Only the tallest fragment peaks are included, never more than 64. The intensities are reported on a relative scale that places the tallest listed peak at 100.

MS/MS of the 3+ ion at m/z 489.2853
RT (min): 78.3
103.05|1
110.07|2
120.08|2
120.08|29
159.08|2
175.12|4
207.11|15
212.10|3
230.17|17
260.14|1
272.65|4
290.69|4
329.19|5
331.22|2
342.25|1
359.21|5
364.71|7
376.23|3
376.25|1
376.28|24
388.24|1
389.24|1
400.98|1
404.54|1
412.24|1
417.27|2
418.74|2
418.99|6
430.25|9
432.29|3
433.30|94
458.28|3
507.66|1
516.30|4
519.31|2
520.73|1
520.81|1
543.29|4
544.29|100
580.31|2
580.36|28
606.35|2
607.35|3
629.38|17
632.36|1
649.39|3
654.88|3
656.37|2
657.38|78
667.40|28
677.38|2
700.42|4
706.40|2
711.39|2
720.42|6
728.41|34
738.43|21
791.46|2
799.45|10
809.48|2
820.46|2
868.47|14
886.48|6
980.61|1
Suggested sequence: (tmt)-EANLAASFGK(tmt)
Assignment confidence: secure, 99%
Elemental formula: C60[13C]8H110N14[15N]2O19
Calculated monoisotopic mass: 1464.8342 Da
Explained intensity: 85%
Backbone bonds with an ion: 9 of 9
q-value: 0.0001
Protein: Dihydrolipoyl dehydrogenase (DLD, A0ABI7X6D9)
Protein positions: 496-505
Protein's organism: Felis catus
Order not fixed by the main ion series: none
Peak annotations: 376.28 is y1; 433.30 is y2; 580.36 is y3; 290.69 is y3++; 667.40 is y4; 738.43 is y5; 809.48 is y6; 359.21 is b1; 430.25 is b2; 544.29 is b3; 657.38 is b4; 728.41 is b5; 799.45 is b6; 886.48 is b7; 649.39 is y4-H2O; 720.42 is y5-H2O; 791.46 is y6-H2O; 412.24 is b2-H2O; 711.39 is b5-NH3; 868.47 is b7-H2O; 331.22 is a1; 516.30 is a3; 629.38 is a4; 700.42 is a5; 159.08 is internal AS; 120.08 is F immonium; 230.17 is whole tag

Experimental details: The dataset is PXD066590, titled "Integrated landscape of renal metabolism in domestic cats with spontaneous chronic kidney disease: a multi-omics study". The sample originates from Felis catus. Sample details: material: kidney medulla. Protease for the digest: trypsin. These spectra were measured on Orbitrap Fusion Lumos.